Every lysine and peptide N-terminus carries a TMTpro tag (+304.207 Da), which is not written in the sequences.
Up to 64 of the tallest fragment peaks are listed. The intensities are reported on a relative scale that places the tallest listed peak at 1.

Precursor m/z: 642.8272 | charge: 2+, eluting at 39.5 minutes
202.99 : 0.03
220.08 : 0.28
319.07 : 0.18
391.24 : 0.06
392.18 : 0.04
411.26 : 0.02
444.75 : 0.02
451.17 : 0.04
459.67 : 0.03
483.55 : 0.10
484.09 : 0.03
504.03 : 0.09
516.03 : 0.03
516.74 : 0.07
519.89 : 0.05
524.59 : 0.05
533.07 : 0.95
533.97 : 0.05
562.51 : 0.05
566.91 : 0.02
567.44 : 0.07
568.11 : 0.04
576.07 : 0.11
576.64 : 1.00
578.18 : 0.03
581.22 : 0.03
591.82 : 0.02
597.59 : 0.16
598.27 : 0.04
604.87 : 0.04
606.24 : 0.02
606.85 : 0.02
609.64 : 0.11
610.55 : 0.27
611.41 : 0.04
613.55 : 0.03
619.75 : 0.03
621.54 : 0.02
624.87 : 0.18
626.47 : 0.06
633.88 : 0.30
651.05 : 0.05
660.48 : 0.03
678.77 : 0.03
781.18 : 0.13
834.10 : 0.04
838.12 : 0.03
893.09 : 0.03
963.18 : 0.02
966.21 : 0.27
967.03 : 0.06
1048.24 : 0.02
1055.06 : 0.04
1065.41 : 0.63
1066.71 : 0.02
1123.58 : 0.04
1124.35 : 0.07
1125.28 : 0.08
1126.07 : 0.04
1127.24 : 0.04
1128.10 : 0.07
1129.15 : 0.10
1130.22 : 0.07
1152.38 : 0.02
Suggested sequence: SQNFGQVSN 0.99
Chemical formula: C48[13C]7H86N14[15N]2O19
Precursor mass error: -2.5 ppm
Cleavages seen: 7 of 8
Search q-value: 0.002
Measured neutral mass: 1283.640 Da
Order taken from the database: Q2-N3
Peak labels:
202.99 : 0.03 [?]
220.08 : 0.28 [y2]
319.07 : 0.18 [y3]
391.24 : 0.06 [?]
392.18 : 0.04 [?]
411.26 : 0.02 [?]
444.75 : 0.02 [?]
451.17 : 0.04 [?]
459.67 : 0.03 [?]
483.55 : 0.10 [?]
484.09 : 0.03 [?]
504.03 : 0.09 [y5]
516.03 : 0.03 [?]
516.74 : 0.07 [?]
519.89 : 0.05 [?]
524.59 : 0.05 [?]
533.07 : 0.95 [?]
533.97 : 0.05 [?]
562.51 : 0.05 [?]
566.91 : 0.02 [?]
567.44 : 0.07 [?]
568.11 : 0.04 [?]
576.07 : 0.11 [?]
576.64 : 1.00 [?]
578.18 : 0.03 [?]
581.22 : 0.03 [?]
591.82 : 0.02 [?]
597.59 : 0.16 [?]
598.27 : 0.04 [?]
604.87 : 0.04 [?]
606.24 : 0.02 [a3]
606.85 : 0.02 [?]
609.64 : 0.11 [?]
610.55 : 0.27 [?]
611.41 : 0.04 [?]
613.55 : 0.03 [?]
619.75 : 0.03 [?]
621.54 : 0.02 [?]
624.87 : 0.18 [?]
626.47 : 0.06 [?]
633.88 : 0.30 [precursor-H2O 2+]
651.05 : 0.05 [y6]
660.48 : 0.03 [?]
678.77 : 0.03 [?]
781.18 : 0.13 [b4]
834.10 : 0.04 [?]
838.12 : 0.03 [b5]
893.09 : 0.03 [y8]
963.18 : 0.02 [?]
966.21 : 0.27 [b6]
967.03 : 0.06 [b6 M+1]
1048.24 : 0.02 [?]
1055.06 : 0.04 [?]
1065.41 : 0.63 [b7]
1066.71 : 0.02 [?]
1123.58 : 0.04 [?]
1124.35 : 0.07 [?]
1125.28 : 0.08 [?]
1126.07 : 0.04 [?]
1127.24 : 0.04 [?]
1128.10 : 0.07 [?]
1129.15 : 0.10 [?]
1130.22 : 0.07 [?]
1152.38 : 0.02 [b8]

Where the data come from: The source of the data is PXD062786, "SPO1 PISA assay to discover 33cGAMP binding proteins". Organism of origin: Bacillus phage SPO1. The sample: material: phage-infected cell lysate; extract: soluble protein after heat treatment (PISA); multiplexed conditions: buffer control, 3′3′-cGAMP 200 µM, 3′3′-cGG 200 µM; heat gradient 48–58 °C. The digestion used trypsin. MS instrument: Orbitrap Eclipse | fragmentation: CID. Fragment masses are of low resolution, good to about 0.5 m/z.